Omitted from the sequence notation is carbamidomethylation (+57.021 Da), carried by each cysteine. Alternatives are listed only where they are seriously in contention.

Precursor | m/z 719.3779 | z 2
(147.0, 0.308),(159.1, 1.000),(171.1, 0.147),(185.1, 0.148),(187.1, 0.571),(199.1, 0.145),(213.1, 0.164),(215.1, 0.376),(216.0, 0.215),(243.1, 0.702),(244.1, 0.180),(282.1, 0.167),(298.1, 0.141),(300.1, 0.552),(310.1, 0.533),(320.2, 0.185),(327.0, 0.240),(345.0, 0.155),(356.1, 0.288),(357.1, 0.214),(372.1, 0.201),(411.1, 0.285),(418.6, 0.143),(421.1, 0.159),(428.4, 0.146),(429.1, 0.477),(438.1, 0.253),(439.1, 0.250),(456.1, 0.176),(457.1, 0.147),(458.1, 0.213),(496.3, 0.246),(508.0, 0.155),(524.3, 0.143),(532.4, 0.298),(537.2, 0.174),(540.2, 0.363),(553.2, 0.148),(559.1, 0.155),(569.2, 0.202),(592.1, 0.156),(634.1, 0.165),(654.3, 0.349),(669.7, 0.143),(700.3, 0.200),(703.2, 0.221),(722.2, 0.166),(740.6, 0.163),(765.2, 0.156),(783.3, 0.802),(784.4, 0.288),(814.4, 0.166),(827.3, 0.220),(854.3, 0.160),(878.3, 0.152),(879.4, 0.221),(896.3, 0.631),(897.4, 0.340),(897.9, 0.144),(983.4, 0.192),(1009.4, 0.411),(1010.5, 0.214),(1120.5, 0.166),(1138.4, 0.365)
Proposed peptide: SVLELIENTEYK (99%)
Monoisotopic mass: 1436.7399 Da
Mass error: +1.0 ppm
Share of listed intensity explained: 48%
Bond coverage: 9 of 11
From protein: Putative signal transduction protein with Nacht domain (Tery_2632, Q111J7)
Species: Trichodesmium erythraeum
Observed mass: 1436.741 Da
Peak labels:
147.0  y1+
159.1  a2+
187.1  b2+
282.1  b3-H2O+
300.1  b3+
310.1  y2+
411.1  b4-H2O+
421.1  y3-H2O+
429.1  b4+
524.3  b5-H2O+
540.2  y4+
654.3  y5+
765.2  y6-H2O+
783.3  y6+
878.3  y7-H2O+
896.3  y7+
897.4  y7+ M+1
1009.4  y8+
1010.5  y8+ M+1
1120.5  y9-H2O+
1138.4  y9+

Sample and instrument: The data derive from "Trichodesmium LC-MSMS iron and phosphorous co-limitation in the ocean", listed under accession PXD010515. This one is from Trichodesmium erythraeum IMS101. Sample details: strain: IMS101. The enzyme used for digestion was trypsin. Which instrument? Orbitrap Fusion. Low-resolution MS/MS; allow 0.5 m/z on fragment masses.